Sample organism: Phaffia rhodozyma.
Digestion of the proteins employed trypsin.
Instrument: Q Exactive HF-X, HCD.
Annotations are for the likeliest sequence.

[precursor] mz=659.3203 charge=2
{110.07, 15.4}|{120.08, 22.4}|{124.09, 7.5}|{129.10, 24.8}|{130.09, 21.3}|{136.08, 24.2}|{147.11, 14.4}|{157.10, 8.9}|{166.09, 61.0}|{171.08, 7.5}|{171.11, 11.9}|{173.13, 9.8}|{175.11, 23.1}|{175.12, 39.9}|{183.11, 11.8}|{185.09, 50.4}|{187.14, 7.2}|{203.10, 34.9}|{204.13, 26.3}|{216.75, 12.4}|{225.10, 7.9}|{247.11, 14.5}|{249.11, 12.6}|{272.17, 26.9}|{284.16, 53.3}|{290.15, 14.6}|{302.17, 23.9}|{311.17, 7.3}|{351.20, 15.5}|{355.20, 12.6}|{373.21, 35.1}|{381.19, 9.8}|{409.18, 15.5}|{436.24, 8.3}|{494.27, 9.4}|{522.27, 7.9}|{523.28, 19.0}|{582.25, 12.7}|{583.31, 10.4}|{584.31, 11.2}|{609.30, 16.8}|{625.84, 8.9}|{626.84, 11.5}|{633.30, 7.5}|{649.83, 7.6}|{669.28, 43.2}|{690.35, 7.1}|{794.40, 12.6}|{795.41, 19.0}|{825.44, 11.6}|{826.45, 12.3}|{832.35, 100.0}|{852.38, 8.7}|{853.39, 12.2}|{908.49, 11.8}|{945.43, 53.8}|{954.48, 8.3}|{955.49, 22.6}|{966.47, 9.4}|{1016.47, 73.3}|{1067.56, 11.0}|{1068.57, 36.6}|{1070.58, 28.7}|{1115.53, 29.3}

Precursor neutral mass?
That works out to 1316.626 Da: (m/z − 1.00728) × 2.

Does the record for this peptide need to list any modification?
Nope.

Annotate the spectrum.
175.12 = y1 +R; 290.15 = y2 +D; 582.25 = y4 +YE; 669.28 = y5 +S; 832.35 = y6 +Y; 945.43 = y7 +I; 1016.47 = y8 +A; 1115.53 = y9 +V; 203.10 = b2 +TT; 302.17 = b3 +V; 373.21 = b4 +A; 185.09 = b2-H2O; 284.16 = b3-H2O; 355.20 = b4-H2O; 175.11 = a2; 171.11 = int(VA); 136.08 = Y immonium

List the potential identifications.
- TTVAIYSYEDR, high

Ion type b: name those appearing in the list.
b2, b3 and b4.